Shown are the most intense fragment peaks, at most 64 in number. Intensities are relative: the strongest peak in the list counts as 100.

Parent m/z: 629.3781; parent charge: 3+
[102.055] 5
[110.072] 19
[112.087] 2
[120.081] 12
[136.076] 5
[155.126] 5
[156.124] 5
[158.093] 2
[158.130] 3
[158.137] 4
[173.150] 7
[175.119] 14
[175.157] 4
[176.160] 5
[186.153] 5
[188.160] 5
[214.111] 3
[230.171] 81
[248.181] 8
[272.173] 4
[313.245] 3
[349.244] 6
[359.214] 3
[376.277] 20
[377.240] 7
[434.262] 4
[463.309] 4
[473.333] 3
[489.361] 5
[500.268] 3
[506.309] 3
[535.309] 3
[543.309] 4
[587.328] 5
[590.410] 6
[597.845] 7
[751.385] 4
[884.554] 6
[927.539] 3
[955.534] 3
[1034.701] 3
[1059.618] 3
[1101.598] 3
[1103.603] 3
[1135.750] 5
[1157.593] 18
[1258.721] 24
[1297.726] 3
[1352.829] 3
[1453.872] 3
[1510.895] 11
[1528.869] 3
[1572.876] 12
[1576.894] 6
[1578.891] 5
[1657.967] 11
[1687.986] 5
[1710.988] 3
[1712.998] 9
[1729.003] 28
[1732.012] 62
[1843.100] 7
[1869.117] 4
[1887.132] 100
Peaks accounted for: 376.277 y1, 489.361 y2, 590.410 y3, 1034.701 y5, 1135.750 y6, 377.240 b1, 434.262 b2, 535.309 b3, 751.385 b5, 349.244 a1, 102.055 E immonium, 120.081 F immonium, 230.171 whole tag
Top candidate: [+229.1629]-FGTSETSK[+229.1629]TLK[+229.1629] [probable, 90%]
Modifications: a TMT 6/10/11-plex tag on the N-terminus, a TMT 6/10/11-plex tag on K8 and a TMT 6/10/11-plex tag on K11; Elemental formula: C76[13C]12H147N16[15N]3O25; Calculated monoisotopic mass: 1885.1129 Da; Matched intensity: 26%; Cleavages seen: 8 of 10; From protein: E3 SUMO-protein ligase RanBP2 (RANBP2, P49792); Protein positions: 1523-1533; Observed mass: 1885.112 Da

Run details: The origin of the sample is Homo sapiens. Sample conditions: strain: iPSC line with NKX2-1 GFP and SFTPC tdTomato reporters; material: iPSC-derived alveolar epithelial type 2 cells; genotype: doxycycline-inducible KRAS G12D in AAVS1; extract: whole proteome; tmt mix: doxycycline vs vehicle. Proteins were subjected to digestion with trypsin. The data come from Q Exactive HF-X. Where isotope peaks gave a fragment's charge, it was converted to its singly charged m/z.